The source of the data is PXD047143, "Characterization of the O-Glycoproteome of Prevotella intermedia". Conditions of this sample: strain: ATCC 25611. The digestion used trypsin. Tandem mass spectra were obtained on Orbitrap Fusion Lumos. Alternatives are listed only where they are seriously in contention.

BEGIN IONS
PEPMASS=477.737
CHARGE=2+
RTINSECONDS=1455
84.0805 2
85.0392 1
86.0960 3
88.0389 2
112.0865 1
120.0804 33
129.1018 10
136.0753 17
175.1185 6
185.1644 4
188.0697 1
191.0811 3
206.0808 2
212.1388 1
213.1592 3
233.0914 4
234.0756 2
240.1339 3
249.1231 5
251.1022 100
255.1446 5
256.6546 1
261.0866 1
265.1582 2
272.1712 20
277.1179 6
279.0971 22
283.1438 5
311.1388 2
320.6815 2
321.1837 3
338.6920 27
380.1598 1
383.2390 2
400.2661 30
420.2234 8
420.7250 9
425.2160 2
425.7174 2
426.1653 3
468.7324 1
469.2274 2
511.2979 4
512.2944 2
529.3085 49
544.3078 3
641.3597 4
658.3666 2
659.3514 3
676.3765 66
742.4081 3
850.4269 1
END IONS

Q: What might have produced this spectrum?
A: DYFEKPR
Est. probability: 0.99

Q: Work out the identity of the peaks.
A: a2+ 251.1022 | y5+ 676.3765 | y4+ 529.3085 | imm. F 120.0804 | y3+ 400.2661 | y5++ 338.6920 | b2+ 279.0971 | y2+ 272.1712 | imm. Y 136.0753 | y6++ 420.2234 | y1+ 175.1185 | internal-FE 277.1179 | internal-FE-CO 249.1231 | internal-YF-CO 283.1438 | y2-NH3+ 255.1446 | y4-H2O+ 511.2979 | b3+ 426.1653 | y5-NH3+ 659.3514 | a1+ 88.0389 | precursor-NH3++ 469.2274 | internal-YF 311.1388 | y3-NH3+ 383.2390 | imm. K-NH3 84.0805 | y5-H2O+ 658.3666 | y4++ 265.1582 | precursor-H2O++ 468.7324 | b2-H2O+ 261.0866 | imm. R-NH3 112.0865

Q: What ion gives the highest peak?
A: The ion a2+ accounts for m/z 251.1022: the first 2 residues (DY), charge 1+, minus CO.

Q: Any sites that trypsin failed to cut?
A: Missed sites: 0.

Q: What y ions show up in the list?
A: y1, y2, y3, y4, y5 and y6.